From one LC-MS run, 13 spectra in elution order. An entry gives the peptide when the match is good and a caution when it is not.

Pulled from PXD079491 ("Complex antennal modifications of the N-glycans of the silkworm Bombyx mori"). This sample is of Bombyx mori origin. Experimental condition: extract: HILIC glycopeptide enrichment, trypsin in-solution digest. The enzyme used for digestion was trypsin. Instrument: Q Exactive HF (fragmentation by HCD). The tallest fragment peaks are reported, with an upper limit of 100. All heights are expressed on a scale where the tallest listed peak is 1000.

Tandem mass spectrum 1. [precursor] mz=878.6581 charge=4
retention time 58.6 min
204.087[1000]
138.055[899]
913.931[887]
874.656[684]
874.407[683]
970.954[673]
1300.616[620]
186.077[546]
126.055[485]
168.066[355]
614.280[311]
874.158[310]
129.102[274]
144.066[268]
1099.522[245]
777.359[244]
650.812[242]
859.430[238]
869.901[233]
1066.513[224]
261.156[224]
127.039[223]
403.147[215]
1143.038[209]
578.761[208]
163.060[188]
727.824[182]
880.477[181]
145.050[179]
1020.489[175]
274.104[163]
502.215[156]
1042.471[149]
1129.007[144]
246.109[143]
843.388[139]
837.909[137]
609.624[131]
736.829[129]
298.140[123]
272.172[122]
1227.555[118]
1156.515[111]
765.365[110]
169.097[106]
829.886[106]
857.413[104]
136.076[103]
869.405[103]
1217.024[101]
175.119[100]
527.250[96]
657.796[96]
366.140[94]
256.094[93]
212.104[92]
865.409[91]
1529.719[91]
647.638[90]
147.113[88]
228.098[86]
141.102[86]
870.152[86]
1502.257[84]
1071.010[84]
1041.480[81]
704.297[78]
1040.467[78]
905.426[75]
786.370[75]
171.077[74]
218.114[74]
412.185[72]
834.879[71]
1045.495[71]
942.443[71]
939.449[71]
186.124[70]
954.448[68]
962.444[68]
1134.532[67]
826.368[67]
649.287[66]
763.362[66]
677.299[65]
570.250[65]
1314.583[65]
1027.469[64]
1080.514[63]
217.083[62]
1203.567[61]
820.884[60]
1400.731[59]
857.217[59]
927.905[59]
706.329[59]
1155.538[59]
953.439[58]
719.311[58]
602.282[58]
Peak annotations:
147.11 y1
261.16 y2
602.28 y5
859.43 y7
1045.50 y9
1203.57 y11
1300.62 y12
650.81 y12++
1529.72 y14
765.37 y14++
829.89 y15++
865.41 y16++
913.93 y17++
609.62 y17+++
970.95 y18++
647.64 y18+++
1020.49 y19++
1071.01 y20++
1099.52 y21++
1143.04 y22++
274.10 b2
403.15 b3
502.22 b4
1042.47 b9
1156.52 b10
578.76 b10++
1227.56 b11
614.28 b11++
1314.58 b12
657.80 b12++
736.83 b14++
786.37 b15++
843.39 b16++
129.10 y1-H2O
706.33 y13-NH3++
820.88 y15-H2O++
905.43 y17-NH3++
962.44 y18-NH3++
1134.53 y22-NH3++
256.09 b2-H2O
570.25 b10-NH3++
649.29 b12-NH3++
677.30 b13-H2O++
727.82 b14-H2O++
777.36 b15-H2O++
834.88 b16-NH3++
246.11 a2
874.16 precursor-H2O++++
874.41 precursor-NH3++++
141.10 internal PA-CO
169.10 internal PA
212.10 internal NP
217.08 internal DT
298.14 internal PAE
412.19 internal NPAE
527.25 internal PAETQ
874.66 precursor-NH3++++ 13C
Best match: [Carbamidomethyl]-SEEVKPEDANASGTVNPAETQPSAADTRPEDNK
Est. probability: 0.30
Also possible: SE[Carbamidomethyl]EVKPEDANASGTVNPAETQPSAADTRPEDNK (0.25); something else (0.45)

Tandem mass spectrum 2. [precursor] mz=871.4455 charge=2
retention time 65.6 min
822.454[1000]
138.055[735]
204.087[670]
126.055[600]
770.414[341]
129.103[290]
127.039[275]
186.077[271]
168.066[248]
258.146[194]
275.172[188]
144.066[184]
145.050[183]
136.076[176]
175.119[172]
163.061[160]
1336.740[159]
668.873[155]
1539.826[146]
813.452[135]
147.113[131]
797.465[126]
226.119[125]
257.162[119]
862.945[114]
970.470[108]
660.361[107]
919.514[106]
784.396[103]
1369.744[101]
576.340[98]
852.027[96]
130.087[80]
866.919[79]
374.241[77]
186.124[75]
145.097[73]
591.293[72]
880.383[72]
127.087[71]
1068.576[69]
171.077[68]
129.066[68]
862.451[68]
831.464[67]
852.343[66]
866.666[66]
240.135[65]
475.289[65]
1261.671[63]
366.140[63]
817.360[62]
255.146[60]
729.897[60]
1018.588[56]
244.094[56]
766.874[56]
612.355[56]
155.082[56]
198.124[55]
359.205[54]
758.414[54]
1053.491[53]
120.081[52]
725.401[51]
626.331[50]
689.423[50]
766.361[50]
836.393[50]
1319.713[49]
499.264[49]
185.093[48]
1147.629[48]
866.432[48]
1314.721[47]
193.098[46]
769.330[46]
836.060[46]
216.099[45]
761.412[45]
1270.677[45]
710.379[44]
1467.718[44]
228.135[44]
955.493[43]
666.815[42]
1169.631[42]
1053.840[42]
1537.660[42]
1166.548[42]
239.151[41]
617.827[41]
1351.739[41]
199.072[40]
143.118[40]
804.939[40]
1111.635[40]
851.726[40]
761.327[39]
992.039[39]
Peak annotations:
147.11 y1
275.17 y2
374.24 y3
475.29 y4
576.34 y5
689.42 y6
919.51 y8
1018.59 y9
1147.63 y10
1261.67 y11
186.12 b2
1166.55 b10
1467.72 b13
129.10 y1-H2O
130.09 y1-NH3
257.16 y2-H2O
258.15 y2-NH3
729.90 y13-H3PO4++
758.41 y14-H3PO4++
255.15 b3-H3PO4
626.33 b6-H3PO4
725.40 b7-H3PO4
955.49 b9-H3PO4
1068.58 b10-H3PO4
1169.63 b11-H3PO4
1270.68 b12-H3PO4
1369.74 b13-H3PO4
822.45 precursor-H3PO4++
Best match: KGS[Phospho]KNEVTEITTVQK
Est. probability: 0.98
Mods: phosphorylation on S3

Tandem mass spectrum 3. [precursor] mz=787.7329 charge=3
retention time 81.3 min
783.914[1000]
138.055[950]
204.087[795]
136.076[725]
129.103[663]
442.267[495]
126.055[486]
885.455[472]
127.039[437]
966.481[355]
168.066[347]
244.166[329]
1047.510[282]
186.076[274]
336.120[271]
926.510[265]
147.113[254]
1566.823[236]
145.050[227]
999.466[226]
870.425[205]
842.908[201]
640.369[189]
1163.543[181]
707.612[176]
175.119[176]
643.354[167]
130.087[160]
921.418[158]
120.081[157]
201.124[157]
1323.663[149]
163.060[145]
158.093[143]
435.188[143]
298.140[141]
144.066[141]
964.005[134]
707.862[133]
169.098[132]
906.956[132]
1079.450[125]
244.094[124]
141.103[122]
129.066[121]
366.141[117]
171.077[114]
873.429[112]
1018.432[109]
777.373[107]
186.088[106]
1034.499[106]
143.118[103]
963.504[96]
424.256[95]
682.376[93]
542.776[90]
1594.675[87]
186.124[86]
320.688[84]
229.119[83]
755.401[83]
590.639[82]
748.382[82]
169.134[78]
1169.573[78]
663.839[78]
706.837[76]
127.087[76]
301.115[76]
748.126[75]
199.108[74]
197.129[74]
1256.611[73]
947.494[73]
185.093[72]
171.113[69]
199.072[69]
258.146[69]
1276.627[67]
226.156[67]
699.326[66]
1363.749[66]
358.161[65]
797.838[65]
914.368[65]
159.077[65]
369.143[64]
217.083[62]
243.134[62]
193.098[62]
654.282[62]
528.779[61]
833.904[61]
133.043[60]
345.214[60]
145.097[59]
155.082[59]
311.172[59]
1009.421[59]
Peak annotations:
147.11 y1
921.42 y8
1034.50 y9
1163.54 y10
1276.63 y11
842.91 y15++
906.96 y16++
963.50 y17++
336.12 b3
435.19 b4
947.49 b9
542.78 b10++
663.84 b12++
129.10 y1-H2O
130.09 y1-NH3
258.15 y2-H2O
833.90 y15-H2O++
136.08 imm. Y
964.01 y17++ 13C
Best match: DGYVIKPSSHIEISEDKDAEK as its M+1 isotope
Est. probability: 0.99
Mods: none

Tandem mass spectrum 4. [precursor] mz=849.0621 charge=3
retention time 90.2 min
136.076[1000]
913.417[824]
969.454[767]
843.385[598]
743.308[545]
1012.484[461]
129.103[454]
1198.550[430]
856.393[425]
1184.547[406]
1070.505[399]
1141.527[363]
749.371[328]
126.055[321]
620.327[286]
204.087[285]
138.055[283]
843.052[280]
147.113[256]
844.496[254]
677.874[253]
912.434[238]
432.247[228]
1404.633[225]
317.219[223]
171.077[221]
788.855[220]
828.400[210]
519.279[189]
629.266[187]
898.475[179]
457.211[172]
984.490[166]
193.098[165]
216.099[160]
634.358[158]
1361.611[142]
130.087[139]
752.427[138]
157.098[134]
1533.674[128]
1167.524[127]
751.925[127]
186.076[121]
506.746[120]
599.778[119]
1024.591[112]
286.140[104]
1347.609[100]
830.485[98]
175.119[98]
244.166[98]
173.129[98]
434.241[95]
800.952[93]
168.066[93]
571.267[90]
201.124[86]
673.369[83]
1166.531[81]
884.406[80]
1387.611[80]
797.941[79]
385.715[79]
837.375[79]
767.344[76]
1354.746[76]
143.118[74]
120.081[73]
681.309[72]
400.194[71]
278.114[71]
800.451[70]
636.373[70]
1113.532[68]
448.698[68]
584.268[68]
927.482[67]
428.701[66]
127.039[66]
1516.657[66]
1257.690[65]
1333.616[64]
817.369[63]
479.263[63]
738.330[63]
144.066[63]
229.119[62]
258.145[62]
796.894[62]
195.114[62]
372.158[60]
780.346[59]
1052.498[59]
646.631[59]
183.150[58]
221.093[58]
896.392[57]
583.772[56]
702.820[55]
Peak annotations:
175.12 y1
856.39 y14-H2O++
843.05 precursor-H2O+++
843.39 precursor-NH3+++
120.08 imm. F
136.08 imm. Y
Best match: HMLDGFDNSTQLC[Carbamidomethyl]YGDRKMTR
Est. probability: 0.25
Also possible: something else (0.75)

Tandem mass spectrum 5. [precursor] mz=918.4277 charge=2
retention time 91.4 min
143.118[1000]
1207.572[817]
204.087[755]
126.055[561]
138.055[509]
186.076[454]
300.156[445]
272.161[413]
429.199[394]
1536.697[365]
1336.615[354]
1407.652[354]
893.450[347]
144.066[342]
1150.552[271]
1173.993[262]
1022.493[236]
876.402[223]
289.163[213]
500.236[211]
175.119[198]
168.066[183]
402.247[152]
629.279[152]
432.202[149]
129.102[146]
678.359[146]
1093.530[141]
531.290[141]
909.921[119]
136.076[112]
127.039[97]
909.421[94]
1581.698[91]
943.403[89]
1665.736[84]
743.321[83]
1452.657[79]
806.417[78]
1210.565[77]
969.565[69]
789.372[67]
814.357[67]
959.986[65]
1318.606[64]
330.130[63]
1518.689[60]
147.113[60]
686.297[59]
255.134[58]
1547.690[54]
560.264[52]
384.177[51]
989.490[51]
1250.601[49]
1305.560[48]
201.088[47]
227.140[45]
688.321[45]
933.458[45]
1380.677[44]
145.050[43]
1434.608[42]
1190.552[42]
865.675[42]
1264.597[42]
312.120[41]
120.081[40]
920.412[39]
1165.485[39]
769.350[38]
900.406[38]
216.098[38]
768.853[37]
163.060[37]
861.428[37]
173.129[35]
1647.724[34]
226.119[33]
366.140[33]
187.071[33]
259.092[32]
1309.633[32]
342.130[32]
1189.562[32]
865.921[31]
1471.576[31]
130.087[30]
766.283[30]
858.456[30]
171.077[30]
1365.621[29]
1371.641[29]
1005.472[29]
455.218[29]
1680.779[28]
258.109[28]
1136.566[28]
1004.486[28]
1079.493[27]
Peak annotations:
175.12 y1
289.16 y2
402.25 y3
531.29 y4
678.36 y5
806.42 y6
893.45 y7
1022.49 y8
1093.53 y9
1150.55 y10
1207.57 y11
1336.62 y12
1407.65 y13
1536.70 y14
768.85 y14++
1665.74 y15
300.16 b2
429.20 b3
500.24 b4
629.28 b5
686.30 b6
743.32 b7
814.36 b8
943.40 b9
1305.56 b12
1434.61 b13
1547.69 b14
1004.49 y8-H2O
1005.47 y8-NH3
1189.56 y11-H2O
1190.55 y11-NH3
1318.61 y12-H2O
1518.69 y14-H2O
1647.72 y15-H2O
143.12 a1
272.16 a2
909.42 precursor-H2O++
909.92 precursor-NH3++
187.07 internal EG
201.09 internal EA
216.10 internal SQ
258.11 internal AEG
259.09 internal EE
312.12 internal EEA-H2O
330.13 internal EEA
120.08 imm. F
769.35 y14++ 13C
Best match: [Carbamidomethyl]-LEEAEGGAESQFEINR
Est. probability: 0.80
Also possible: something else (0.20)

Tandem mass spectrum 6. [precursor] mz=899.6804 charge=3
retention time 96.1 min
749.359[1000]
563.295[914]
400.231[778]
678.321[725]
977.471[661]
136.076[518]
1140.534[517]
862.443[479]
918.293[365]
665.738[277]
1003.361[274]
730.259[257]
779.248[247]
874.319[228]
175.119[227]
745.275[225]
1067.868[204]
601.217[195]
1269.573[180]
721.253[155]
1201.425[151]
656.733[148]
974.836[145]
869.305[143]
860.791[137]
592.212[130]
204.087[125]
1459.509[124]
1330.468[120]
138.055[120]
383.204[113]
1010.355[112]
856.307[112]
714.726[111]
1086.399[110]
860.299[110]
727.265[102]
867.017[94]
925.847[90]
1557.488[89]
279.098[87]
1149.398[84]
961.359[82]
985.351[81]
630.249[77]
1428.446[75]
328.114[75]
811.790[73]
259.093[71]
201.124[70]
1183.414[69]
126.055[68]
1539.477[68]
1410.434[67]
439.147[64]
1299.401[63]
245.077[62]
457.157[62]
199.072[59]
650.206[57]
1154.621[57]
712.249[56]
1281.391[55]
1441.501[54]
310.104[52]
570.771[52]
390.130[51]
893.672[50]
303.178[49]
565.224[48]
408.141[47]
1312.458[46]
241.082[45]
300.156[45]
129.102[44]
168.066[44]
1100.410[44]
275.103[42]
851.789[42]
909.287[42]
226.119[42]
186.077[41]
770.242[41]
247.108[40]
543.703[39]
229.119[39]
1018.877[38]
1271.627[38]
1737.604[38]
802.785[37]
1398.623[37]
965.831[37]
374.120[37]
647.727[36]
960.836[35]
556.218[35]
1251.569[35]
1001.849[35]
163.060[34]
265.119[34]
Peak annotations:
175.12 y1
303.18 y2
400.23 y3
563.30 y4
678.32 y5
749.36 y6
862.44 y7
977.47 y8
1140.53 y9
570.77 y9++
1269.57 y10
1398.62 y11
630.25 b6
745.28 b7
874.32 b8
1003.36 b9
1299.40 b11
650.21 b11++
1428.45 b12
714.73 b12++
1557.49 b13
779.25 b13++
918.29 b15++
974.84 b16++
1010.36 b17++
1067.87 b18++
1149.40 b19++
383.20 y3-NH3
1251.57 y10-H2O
727.27 b7-H2O
856.31 b8-H2O
985.35 b9-H2O
1086.40 b10-H3PO4
543.70 b10-H3PO4++
1201.43 b11-H3PO4
1281.39 b11-H2O
601.22 b11-H3PO4++
1330.47 b12-H3PO4
1410.43 b12-H2O
665.74 b12-H3PO4++
1459.51 b13-H3PO4
1539.48 b13-H2O
730.26 b13-H3PO4++
770.24 b13-H2O++
811.79 b14-H3PO4++
1737.60 b15-H3PO4
869.31 b15-H3PO4++
909.29 b15-H2O++
925.85 b16-H3PO4++
965.83 b16-H2O++
961.36 b17-H3PO4++
1001.85 b17-NH3++
1018.88 b18-H3PO4++
1100.41 b19-H3PO4++
867.02 precursor-H3PO4+++
893.67 precursor-H2O+++
201.12 internal DL-CO
226.12 internal PQ
229.12 internal DL
241.08 internal EE-H2O
245.08 internal DE
259.09 internal EE
279.10 internal YD
300.16 internal DLA
374.12 internal DEE
390.13 internal EYD-H2O
408.14 internal EYD
136.08 imm. Y
Best match: EGDRGDDEET[Phospho]DEEYDLADYPQR
Est. probability: 0.99
Mods: phosphorylation on T10

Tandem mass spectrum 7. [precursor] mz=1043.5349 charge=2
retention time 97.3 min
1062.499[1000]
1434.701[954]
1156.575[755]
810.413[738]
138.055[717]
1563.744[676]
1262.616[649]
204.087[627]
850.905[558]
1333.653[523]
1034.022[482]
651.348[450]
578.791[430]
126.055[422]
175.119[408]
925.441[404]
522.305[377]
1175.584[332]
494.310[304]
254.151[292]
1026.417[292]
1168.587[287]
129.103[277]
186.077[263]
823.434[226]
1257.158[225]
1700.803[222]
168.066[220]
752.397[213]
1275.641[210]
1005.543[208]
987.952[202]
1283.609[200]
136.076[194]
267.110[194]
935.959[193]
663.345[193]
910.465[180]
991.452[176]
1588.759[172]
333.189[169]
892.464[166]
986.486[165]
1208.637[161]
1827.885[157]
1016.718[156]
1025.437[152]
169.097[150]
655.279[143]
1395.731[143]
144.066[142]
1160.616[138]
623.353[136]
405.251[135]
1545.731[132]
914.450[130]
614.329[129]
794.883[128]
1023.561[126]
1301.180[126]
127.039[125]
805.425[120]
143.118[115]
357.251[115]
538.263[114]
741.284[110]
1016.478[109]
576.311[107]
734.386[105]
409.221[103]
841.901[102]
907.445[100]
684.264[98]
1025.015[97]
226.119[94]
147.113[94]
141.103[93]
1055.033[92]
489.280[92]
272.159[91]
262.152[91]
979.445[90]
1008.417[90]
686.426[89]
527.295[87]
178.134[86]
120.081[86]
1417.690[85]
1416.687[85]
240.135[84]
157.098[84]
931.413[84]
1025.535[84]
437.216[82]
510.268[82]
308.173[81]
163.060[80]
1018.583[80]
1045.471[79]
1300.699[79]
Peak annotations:
175.12 y1
262.15 y2
333.19 y3
489.28 y5
576.31 y6
663.35 y7
810.41 y8
925.44 y9
1062.50 y10
1175.58 y11
1262.62 y12
1333.65 y13
1434.70 y14
1563.74 y15
1700.80 y16
850.91 y16++
907.45 y17++
935.96 y18++
986.49 y19++
272.16 b3
522.31 b5
651.35 b6
752.40 b7
823.43 b8
910.47 b9
1160.62 b11
1275.64 b12
1045.47 y10-NH3
1416.69 y14-H2O
1545.73 y15-H2O
841.90 y16-H2O++
254.15 b3-H2O
734.39 b7-H2O
805.43 b8-H2O
1005.54 b10-H2O
494.31 a5
623.35 a6
1034.02 precursor-H2O++
129.10 internal GV-CO
157.10 internal GV
267.11 internal HE
308.17 internal GLH
409.22 internal TGLH
437.22 internal GLHE
120.08 imm. F
1417.69 y14-H2O 13C
Best match: LTGLHETASIHDFSSGVASR as its M+1 isotope
Est. probability: 0.99
Mods: none

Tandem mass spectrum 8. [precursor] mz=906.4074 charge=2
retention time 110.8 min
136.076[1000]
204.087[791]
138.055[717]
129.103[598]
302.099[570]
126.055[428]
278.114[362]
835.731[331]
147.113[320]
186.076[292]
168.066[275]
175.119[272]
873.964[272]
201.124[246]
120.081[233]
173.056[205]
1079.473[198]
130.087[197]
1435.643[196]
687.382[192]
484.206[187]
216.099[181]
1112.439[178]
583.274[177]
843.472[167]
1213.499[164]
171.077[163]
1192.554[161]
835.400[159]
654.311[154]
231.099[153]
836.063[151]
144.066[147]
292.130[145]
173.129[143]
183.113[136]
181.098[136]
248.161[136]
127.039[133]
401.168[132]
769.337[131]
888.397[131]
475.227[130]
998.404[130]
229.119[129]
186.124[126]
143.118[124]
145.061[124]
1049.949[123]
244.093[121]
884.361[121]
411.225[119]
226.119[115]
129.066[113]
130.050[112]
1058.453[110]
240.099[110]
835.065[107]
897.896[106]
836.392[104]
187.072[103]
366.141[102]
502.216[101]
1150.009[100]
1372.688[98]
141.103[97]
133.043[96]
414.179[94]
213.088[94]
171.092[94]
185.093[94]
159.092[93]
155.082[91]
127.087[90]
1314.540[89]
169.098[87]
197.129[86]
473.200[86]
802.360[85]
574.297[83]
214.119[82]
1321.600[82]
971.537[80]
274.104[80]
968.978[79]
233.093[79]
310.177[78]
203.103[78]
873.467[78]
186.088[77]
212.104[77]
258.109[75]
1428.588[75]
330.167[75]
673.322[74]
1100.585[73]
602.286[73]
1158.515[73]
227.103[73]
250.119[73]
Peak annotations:
147.11 y1
310.18 y2
602.29 y4
673.32 y5
802.36 y6
1079.47 y8
1192.55 y9
1321.60 y10
1435.64 y11
278.11 b2
129.10 y1-H2O
130.09 y1-NH3
250.12 a2
897.90 precursor-NH3++
136.08 imm. Y
Best match: YNVNEINYEAEYYK
Est. probability: 0.98
Mods: none

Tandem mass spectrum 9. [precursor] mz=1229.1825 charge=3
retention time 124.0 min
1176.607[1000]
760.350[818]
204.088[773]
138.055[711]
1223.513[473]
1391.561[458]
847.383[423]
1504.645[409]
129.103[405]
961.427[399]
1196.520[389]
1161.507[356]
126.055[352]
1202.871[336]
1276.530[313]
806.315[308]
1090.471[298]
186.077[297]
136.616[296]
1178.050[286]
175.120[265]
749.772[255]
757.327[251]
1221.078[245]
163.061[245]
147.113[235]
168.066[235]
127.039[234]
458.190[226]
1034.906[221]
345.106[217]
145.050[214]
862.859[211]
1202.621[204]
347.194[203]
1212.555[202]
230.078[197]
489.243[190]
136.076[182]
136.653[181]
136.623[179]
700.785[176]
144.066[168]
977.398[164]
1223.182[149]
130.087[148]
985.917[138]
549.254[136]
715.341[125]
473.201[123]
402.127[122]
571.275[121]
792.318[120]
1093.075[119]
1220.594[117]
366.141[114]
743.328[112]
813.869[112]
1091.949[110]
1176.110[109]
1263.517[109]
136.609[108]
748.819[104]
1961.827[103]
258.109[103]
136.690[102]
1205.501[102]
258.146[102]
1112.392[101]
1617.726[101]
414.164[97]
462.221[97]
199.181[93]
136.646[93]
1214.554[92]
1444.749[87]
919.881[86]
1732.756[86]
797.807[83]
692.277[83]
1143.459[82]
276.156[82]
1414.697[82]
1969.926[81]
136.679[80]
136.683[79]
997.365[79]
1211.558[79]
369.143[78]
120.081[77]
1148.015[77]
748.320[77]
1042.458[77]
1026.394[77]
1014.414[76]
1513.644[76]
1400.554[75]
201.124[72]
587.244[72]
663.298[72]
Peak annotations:
147.11 y1
276.16 y2
347.19 y3
462.22 y4
549.25 y5
663.30 y6
760.35 y7
847.38 y8
961.43 y9
1090.47 y10
1161.51 y11
1276.53 y12
1391.56 y13
1504.65 y14
1617.73 y15
1732.76 y16
1961.83 y18
402.13 b4
587.24 b6
715.34 b7
997.37 b9
1112.39 b10
749.77 b13++
806.32 b14++
862.86 b15++
919.88 b16++
977.40 b17++
1034.91 b18++
1205.50 b21++
129.10 y1-H2O
130.09 y1-NH3
258.15 y2-H2O
743.33 y7-NH3
1014.41 b10-H3PO4
1143.46 b11-H3PO4
1400.55 b13-H3PO4
700.79 b13-H3PO4++
1513.64 b14-H3PO4
757.33 b14-H3PO4++
797.81 b14-NH3++
813.87 b15-H3PO4++
985.92 b18-H3PO4++
1026.39 b18-NH3++
1042.46 b19-H3PO4++
1196.52 precursor-H3PO4+++
1223.18 precursor-H2O+++
1223.51 precursor-NH3+++
230.08 internal DN
258.11 internal EQ
345.11 internal DND
414.16 internal PNSD
458.19 internal INDD
Best match: GDNDGKKS[Phospho]DDEQELINDDILDDAENSPNSDAEK
Est. probability: 0.98
Mods: phosphorylation on S8

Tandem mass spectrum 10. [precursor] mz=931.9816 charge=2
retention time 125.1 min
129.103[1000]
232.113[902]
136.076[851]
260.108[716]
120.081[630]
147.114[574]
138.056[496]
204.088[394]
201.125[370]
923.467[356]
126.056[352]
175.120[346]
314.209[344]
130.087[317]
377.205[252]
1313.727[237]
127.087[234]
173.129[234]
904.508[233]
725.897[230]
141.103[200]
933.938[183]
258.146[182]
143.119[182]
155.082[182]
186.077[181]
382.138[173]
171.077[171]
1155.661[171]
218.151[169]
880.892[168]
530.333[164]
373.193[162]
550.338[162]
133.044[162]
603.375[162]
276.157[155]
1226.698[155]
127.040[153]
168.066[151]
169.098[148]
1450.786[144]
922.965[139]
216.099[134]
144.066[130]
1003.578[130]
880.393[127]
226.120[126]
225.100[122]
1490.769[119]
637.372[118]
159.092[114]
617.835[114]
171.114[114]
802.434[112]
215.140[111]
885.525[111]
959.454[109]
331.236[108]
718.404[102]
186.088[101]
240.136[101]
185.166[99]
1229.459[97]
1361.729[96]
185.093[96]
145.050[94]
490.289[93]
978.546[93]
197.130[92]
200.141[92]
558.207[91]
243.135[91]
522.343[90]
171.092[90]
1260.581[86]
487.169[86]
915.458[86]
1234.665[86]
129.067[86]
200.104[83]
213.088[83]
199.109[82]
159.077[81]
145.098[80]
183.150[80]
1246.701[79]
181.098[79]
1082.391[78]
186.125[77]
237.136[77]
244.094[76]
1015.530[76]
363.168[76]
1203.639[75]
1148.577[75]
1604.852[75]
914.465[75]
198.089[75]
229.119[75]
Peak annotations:
147.11 y1
276.16 y2
377.21 y3
490.29 y4
603.38 y5
718.40 y6
904.51 y8
1003.58 y9
1246.70 y11
1361.73 y12
1490.77 y13
802.43 y14++
260.11 b2
373.19 b3
959.45 b8
1260.58 b11
129.10 y1-H2O
130.09 y1-NH3
258.15 y2-H2O
133.04 a1
232.11 a2
922.97 precursor-H2O++
923.47 precursor-NH3++
Best match: C[Carbamidomethyl]VIEDDKVSVDLLTEK
Est. probability: 0.99
Mods: carbamidomethylation on C1

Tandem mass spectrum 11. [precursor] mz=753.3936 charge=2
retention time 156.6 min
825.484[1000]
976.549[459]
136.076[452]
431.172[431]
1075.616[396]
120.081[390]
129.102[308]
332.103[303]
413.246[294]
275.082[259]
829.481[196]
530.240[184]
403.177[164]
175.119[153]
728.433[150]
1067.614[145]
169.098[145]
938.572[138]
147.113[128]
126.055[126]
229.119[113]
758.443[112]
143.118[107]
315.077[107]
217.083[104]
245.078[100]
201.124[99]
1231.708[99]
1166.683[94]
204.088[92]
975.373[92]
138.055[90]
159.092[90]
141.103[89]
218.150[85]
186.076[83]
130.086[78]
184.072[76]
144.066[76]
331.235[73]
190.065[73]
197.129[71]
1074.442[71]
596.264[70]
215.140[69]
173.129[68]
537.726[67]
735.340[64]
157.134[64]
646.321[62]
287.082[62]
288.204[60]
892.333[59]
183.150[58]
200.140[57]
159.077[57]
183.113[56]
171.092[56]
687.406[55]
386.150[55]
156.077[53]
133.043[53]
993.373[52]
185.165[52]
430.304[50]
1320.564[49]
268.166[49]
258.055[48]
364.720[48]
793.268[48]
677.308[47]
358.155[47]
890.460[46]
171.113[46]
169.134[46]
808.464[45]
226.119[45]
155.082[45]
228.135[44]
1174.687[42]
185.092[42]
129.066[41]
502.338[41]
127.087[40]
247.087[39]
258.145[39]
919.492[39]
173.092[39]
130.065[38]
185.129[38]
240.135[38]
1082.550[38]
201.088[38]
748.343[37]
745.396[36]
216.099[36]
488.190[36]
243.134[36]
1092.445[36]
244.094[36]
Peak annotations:
147.11 y1
218.15 y2
331.24 y3
430.30 y4
687.41 y6
758.44 y7
829.48 y8
976.55 y9
1075.62 y10
1174.69 y11
1231.71 y12
275.08 b2
332.10 b3
431.17 b4
530.24 b5
677.31 b6
748.34 b7
129.10 y1-H2O
130.09 y1-NH3
200.14 y2-H2O
201.12 y2-NH3
190.07 a1
247.09 a2
403.18 a4
120.08 imm. F
133.04 imm. C(cam)
Best match: [Carbamidomethyl]-C[Carbamidomethyl]GGVVFAAEQVLAK
Est. probability: 0.70
Also possible: something else (0.30)

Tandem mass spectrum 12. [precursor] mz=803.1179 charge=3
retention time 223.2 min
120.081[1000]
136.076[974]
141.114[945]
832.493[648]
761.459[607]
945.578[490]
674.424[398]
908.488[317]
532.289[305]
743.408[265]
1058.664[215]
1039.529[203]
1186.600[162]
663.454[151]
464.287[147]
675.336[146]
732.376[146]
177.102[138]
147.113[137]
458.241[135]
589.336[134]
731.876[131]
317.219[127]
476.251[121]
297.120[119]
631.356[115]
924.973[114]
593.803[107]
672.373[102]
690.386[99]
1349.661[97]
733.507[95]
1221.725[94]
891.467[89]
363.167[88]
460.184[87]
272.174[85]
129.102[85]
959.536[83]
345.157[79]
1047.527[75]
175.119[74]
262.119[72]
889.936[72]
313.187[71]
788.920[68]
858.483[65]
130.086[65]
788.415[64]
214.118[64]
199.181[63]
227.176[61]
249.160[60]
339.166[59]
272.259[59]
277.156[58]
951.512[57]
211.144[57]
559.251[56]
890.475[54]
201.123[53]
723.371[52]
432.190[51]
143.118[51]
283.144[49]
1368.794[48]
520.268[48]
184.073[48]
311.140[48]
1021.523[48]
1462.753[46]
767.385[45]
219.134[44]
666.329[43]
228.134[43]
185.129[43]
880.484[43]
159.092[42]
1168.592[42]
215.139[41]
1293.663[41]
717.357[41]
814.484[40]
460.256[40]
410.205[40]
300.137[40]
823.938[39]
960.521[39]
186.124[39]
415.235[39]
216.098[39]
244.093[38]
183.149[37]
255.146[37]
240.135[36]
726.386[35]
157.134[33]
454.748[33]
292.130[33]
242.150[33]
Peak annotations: none
Best match: none found

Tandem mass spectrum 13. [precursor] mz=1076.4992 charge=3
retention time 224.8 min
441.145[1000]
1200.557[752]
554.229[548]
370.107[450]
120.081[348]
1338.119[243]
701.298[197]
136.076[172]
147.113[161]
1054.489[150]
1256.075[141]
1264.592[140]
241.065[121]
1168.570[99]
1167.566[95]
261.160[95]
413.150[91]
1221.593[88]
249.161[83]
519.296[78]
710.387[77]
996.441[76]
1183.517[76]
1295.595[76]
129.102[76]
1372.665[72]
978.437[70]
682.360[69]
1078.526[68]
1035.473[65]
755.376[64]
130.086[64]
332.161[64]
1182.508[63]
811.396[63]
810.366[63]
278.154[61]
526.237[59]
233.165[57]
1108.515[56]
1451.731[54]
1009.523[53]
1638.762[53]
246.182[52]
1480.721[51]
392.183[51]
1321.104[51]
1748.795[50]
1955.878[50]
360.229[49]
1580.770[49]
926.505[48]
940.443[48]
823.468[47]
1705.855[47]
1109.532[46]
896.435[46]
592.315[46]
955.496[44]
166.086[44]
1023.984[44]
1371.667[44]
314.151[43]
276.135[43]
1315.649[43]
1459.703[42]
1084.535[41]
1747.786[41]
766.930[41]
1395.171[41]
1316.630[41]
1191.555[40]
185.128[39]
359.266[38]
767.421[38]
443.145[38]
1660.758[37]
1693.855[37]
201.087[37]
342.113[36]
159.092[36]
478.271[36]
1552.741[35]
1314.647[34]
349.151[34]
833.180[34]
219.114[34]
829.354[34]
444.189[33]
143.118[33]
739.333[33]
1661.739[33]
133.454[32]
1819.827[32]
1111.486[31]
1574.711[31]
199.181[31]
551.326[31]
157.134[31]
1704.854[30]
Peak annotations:
147.11 y1
246.18 y2
359.27 y3
519.30 y4
682.36 y5
811.40 y6
940.44 y7
1054.49 y8
1167.57 y9
1314.65 y10
1371.67 y11
1660.76 y14
1747.79 y15
392.18 b3
739.33 b6
810.37 b7
996.44 b8
1111.49 b9
1182.51 b10
1295.60 b11
129.10 y1-H2O
130.09 y1-NH3
1200.56 y21-NH3++
978.44 b8-H2O
249.16 a2
444.19 internal AAWD
120.08 imm. F
136.08 imm. Y
159.09 imm. W
1168.57 y9 13C
1183.52 b10 13C
1315.65 y10 13C
1372.67 y11 13C
1748.80 y15 13C
Best match: IYDFEAAWDAILASSDSGFLNEEYC[Carbamidomethyl]IVK as its M+1 isotope
Est. probability: 0.35
Also possible: something else (0.65)